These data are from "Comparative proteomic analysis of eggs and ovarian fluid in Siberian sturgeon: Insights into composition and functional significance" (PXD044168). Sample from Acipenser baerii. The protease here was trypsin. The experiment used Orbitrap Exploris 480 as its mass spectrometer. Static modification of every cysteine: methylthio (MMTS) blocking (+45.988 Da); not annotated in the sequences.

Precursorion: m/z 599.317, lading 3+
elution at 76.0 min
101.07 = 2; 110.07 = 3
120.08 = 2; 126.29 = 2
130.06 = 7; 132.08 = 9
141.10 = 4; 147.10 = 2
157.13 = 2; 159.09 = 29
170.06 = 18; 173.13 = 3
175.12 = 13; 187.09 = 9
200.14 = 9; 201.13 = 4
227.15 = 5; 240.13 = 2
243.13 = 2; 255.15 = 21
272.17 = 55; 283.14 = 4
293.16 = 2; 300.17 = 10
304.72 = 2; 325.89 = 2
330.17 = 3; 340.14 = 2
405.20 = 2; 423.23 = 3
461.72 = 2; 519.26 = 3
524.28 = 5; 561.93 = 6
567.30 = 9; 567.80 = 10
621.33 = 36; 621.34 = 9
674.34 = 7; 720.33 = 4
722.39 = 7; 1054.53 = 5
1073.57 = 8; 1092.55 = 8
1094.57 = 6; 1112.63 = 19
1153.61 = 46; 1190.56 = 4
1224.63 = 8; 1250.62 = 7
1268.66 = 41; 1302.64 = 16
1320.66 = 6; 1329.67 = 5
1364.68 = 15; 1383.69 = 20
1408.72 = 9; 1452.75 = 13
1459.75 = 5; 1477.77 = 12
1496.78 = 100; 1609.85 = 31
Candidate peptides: unknown
Observed mass: 1794.929 Da